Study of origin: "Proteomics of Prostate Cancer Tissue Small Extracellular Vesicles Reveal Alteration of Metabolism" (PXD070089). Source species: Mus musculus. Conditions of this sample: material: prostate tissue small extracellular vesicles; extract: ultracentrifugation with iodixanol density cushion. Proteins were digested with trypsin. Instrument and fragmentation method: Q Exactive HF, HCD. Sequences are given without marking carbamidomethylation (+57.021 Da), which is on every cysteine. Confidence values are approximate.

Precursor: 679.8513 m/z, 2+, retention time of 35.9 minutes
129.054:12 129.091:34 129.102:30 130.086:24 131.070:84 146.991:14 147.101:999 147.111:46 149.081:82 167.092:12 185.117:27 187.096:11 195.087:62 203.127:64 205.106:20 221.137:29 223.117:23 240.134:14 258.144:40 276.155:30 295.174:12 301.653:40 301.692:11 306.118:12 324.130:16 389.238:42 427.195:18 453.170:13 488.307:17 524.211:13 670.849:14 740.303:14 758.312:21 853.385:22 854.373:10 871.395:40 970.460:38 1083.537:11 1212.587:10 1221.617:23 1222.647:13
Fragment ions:
147.11  y1 +K
276.16  y2 +E
389.24  y3 +L
488.31  y4 +V
1221.62  y11
195.09  b2 +HG
324.13  b3 +E
453.17  b4 +E
524.21  b5 +A
758.31  b7 +FS
871.40  b8 +I
970.46  b9 +V
1083.54  b10 +L
1212.59  b11 +E
129.10  y1-H2O
130.09  y1-NH3
258.14  y2-H2O
306.12  b3-H2O
740.30  b7-H2O
853.39  b8-H2O
427.20  b8-H2O(2+)
167.09  a2
670.85  precursor-H2O(2+)
Peptide candidates:
1. HGEEAFSIVLEK [high]
Chemical formula: C61H95N15O20
Theoretical neutral mass: 1357.6878 Da
Share of listed intensity explained: 28%
Bonds covered: 10 of 11
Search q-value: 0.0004
Protein's organism: Mus musculus
Neutral mass: 1357.688 Da